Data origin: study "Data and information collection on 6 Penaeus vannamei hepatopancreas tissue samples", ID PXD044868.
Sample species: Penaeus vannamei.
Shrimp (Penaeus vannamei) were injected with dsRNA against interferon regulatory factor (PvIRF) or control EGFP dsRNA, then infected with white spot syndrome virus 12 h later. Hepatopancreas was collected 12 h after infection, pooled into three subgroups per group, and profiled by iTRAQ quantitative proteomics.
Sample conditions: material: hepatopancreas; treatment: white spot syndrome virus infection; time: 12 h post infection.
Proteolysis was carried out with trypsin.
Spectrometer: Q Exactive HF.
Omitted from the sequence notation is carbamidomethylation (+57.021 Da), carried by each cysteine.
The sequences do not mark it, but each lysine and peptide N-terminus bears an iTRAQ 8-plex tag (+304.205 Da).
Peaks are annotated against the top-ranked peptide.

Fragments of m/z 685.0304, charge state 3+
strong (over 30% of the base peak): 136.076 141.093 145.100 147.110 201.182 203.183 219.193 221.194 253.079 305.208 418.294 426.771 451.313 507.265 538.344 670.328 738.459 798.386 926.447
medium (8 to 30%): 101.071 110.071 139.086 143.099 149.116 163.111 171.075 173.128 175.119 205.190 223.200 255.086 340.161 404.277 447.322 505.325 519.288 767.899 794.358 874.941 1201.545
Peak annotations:
y1 +R	175.119
y5	519.288
y11	1201.545
b2²⁺ +KD	426.771
b8²⁺	767.899
Imm-Y	136.076
Top hit: KDGEYAFDVSSAR
Conf.: uncertain, 45%
Next best: -
Precursor neutral mass: 2052.069 Da